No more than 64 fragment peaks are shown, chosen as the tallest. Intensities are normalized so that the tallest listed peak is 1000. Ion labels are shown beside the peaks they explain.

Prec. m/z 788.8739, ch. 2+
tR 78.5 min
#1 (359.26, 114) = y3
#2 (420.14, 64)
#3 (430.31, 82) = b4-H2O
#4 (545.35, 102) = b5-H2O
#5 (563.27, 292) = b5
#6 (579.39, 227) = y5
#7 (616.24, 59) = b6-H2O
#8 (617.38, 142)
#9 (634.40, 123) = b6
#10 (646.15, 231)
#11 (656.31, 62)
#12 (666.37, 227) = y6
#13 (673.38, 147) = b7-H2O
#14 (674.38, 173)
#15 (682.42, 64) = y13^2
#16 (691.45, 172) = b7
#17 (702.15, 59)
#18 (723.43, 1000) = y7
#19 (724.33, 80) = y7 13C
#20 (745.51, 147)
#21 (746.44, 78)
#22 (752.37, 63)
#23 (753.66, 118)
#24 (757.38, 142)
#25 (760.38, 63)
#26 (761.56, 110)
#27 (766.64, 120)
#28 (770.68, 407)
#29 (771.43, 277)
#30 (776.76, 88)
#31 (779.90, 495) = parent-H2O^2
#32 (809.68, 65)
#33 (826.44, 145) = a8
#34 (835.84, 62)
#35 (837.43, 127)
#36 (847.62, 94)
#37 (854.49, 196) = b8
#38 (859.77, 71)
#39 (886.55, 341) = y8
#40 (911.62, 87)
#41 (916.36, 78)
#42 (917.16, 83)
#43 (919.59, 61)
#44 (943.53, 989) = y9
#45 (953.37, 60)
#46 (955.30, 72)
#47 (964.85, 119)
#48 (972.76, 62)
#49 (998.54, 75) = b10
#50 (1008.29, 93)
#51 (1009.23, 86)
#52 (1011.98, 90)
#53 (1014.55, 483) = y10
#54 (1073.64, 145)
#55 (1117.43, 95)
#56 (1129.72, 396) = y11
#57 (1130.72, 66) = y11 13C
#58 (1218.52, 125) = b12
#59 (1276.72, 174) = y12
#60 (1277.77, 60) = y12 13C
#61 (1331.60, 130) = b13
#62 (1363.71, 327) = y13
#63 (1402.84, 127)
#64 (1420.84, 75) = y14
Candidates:
1) [Carbamidomethyl]-VGSFDAGYGSGYLAR: likely
Neutral mass: 1575.733 Da

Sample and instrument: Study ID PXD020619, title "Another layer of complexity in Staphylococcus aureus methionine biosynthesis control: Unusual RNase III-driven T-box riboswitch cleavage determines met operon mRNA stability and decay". Sample origin: Staphylococcus aureus subsp. aureus str. Newman. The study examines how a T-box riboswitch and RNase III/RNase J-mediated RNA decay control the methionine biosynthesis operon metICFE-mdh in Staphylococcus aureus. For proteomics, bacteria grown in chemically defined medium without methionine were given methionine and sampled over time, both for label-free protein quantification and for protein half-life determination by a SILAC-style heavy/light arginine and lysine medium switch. The sample: strain: Newman; material: cells; medium: chemically defined medium without methionine; treatment: methionine addition after methionine deprivation; dose: 10 mM methionine; time: 60 min after methionine addition; method: Orbitrap Elite, label-free. Protein cleavage by trypsin. Method used for fragmentation: CID. Expect fragment mass errors of up to 0.5 m/z.